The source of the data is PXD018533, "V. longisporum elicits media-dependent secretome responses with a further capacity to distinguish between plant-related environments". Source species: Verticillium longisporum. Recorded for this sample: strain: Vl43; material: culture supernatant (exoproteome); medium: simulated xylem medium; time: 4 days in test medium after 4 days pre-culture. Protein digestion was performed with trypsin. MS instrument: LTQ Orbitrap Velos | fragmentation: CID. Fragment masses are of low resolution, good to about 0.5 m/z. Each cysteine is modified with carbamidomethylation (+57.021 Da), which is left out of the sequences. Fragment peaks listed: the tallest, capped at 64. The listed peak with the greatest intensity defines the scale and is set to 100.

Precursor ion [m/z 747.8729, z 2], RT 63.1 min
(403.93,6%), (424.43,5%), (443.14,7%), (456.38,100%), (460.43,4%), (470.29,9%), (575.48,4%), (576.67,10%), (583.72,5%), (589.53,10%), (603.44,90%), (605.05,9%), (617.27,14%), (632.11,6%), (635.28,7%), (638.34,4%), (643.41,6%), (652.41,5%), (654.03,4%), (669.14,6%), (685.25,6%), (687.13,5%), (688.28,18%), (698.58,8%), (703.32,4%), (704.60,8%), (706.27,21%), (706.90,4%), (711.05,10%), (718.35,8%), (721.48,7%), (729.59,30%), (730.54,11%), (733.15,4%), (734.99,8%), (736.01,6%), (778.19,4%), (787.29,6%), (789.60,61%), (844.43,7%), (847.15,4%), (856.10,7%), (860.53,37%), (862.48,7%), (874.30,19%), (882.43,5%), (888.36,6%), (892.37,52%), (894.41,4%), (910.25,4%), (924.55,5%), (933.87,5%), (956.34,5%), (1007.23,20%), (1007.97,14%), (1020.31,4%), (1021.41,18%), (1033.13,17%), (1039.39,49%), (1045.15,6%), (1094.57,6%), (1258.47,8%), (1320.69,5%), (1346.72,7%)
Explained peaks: 456.38 = y(4); 470.29 = b(5)-H2O; 603.44 = y(5); 617.27 = b(6)-H2O; 635.28 = b(6); 688.28 = b(7)-H2O; 706.27 = b(7); 789.60 = y(6); 860.53 = y(7); 874.30 = b(8)-H2O; 892.37 = b(8); 1021.41 = b(9)-H2O; 1039.39 = b(9); 1094.57 = y(9); 1320.69 = b(12)
Likeliest peptide: GLDDSFAWFPIAR
Confidence: very strong
Competing matches: none close
PTMs: none
Molecular formula: C71H99N17O19
Matched intensity: 59%
Backbone bonds with an ion: 6 of 12
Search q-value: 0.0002
Stretches of unproven order: G1-D4, S5-F6, P10-A12